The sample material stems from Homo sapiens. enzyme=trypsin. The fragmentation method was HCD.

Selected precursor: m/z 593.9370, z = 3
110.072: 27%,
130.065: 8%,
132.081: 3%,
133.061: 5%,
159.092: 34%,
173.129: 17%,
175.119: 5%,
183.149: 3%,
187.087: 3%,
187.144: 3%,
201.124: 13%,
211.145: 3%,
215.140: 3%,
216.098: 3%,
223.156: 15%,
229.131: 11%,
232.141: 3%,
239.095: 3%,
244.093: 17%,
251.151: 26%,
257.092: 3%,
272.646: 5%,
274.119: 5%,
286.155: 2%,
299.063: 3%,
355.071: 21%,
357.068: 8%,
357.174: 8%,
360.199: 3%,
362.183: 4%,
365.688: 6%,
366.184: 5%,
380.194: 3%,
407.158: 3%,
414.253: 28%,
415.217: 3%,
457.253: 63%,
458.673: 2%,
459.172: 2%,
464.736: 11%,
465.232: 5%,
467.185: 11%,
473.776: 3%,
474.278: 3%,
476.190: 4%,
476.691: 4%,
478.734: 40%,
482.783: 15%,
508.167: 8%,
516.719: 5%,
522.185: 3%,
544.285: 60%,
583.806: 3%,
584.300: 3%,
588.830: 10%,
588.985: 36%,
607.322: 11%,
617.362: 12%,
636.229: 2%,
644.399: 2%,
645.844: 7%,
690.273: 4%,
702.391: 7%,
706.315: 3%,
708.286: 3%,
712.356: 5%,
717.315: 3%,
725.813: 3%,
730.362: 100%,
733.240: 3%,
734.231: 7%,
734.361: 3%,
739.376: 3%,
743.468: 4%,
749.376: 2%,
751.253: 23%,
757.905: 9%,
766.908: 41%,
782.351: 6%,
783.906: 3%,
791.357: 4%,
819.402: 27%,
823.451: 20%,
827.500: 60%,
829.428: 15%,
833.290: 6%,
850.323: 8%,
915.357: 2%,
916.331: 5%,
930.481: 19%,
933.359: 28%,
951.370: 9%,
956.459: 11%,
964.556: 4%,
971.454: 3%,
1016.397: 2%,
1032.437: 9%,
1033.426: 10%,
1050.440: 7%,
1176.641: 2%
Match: N[Deamidated]QYDNDVTVWSPQGR (favoured) or NQ[Deamidated]YDNDVTVWSPQGR (outside chance)
The peaks do not settle the modification site.
Protein match: Proteasome subunit alpha type-1 (PSMA1, P25786)
Residues: 4-18
Fragment matches (top candidate): {"y1": 175.119, "y2": 232.141, "y3": 360.199, "y4": 457.253, "y4^2+": 229.131, "y5": 544.285, "y5^2+": 272.646, "y6": 730.362, "y6^2+": 365.688, "y7": 829.428, "y7^2+": 415.217, "y8": 930.481, "b2": 244.093, "b3": 407.158, "b4": 522.185, "b5": 636.229, "b6": 751.253, "b7": 850.323, "b8": 951.370, "b9": 1050.440, "y6-18": 712.356, "y6-17^2+": 357.174, "b6-18": 733.240, "b6-17": 734.231, "b7-17": 833.290, "b8-18": 933.359, "b9-18": 1032.437, "a2": 216.098, "int(VT-28)": 173.129, "int(VT)": 201.124, "int(WS)": 274.119, "int(VW)": 286.155, "int(YDND)": 508.167, "Imm-W": 159.092}